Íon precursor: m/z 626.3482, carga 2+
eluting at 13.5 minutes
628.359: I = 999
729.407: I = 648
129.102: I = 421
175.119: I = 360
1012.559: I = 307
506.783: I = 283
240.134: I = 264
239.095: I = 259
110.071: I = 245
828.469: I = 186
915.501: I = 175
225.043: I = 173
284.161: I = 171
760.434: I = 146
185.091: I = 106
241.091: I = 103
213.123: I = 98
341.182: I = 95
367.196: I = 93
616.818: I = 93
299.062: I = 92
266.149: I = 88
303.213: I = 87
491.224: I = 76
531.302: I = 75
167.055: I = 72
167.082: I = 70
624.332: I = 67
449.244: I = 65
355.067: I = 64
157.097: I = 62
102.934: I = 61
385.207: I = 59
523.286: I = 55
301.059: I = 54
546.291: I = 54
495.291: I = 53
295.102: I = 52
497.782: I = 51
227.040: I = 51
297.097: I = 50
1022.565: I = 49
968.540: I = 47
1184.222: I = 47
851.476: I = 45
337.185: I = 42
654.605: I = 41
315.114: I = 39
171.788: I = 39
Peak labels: 175.119 -> y1, 303.213 -> y2, 531.302 -> y4, 628.359 -> y5, 729.407 -> y6, 828.469 -> y7, 915.501 -> y8, 1012.559 -> y9, 506.783 -> y9(2+), 240.134 -> b2, 337.185 -> b3, 523.286 -> b5, 624.332 -> b6, 497.782 -> y9-H2O(2+), 495.291 -> a5, 157.097 -> PS-CO internal, 167.082 -> PS-H2O internal, 185.091 -> PS internal, 266.149 -> PSV-H2O internal, 284.161 -> PSV internal, 385.207 -> PSVT internal
Top hit: (-17.03)-QKPSVTPPMKR (confidence 0.99)
Modified residues: cyclisation to pyroglutamate on the N-terminus | Intensity explained: 61% | Taxon: Homo sapiens

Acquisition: Sample origin: Homo sapiens. Recorded for this sample: material: ejaculated spermatozoa. Digestion of the proteins employed trypsin. Fragmentation was carried out by HCD.